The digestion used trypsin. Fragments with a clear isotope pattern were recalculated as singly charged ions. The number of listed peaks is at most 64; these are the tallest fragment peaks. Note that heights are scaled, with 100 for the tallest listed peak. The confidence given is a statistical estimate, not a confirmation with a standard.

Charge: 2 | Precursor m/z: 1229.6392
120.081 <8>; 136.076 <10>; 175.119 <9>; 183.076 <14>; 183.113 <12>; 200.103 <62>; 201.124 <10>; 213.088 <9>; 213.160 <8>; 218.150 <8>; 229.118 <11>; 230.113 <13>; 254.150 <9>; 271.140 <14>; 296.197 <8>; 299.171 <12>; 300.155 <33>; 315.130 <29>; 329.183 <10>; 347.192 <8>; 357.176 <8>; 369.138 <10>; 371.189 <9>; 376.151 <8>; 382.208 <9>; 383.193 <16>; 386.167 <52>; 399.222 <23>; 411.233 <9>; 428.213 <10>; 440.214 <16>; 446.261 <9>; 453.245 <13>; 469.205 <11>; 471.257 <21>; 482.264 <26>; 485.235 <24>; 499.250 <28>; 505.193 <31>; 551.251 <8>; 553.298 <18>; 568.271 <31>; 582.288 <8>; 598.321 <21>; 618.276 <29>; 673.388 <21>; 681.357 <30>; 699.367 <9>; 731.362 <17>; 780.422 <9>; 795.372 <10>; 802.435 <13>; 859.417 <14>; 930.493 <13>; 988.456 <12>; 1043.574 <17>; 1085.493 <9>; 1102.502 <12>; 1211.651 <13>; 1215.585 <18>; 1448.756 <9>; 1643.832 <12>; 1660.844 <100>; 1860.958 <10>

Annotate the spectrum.
218.150 → y2+
347.192 → y3+
446.261 → y4+
673.388 → y6+
802.435 → y7+
930.493 → y8+
1043.574 → y9+
1448.756 → y12+
1660.844 → y14+
1860.958 → y16+
200.103 → b2+
271.140 → b3+
386.167 → b4+
499.250 → b5+
598.321 → b6+
699.367 → b7+
201.124 → y2-NH3+
329.183 → y3-H2O+
183.076 → b2-NH3+
369.138 → b4-NH3+
681.357 → b7-H2O+
780.422 → b8-H2O+
471.257 → a5+
213.088 → int. PD
213.160 → int. IV
229.118 → int. DI
300.155 → int. ADI
315.130 → int. QAD
357.176 → int. ENL
376.151 → int. PDY
399.222 → int. ADIV
428.213 → int. QADI
485.235 → int. LQEN
505.193 → int. PDYE
618.276 → int. PDYEI
731.362 → int. PDYEIL
136.076 → Y immonium

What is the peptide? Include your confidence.
AQADIVTVPDYEILQENLVEAK [secure, 99%]

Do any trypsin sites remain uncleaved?
No.

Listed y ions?
y2, y3, y4, y6, y7, y8, y9, y12, y14 and y16.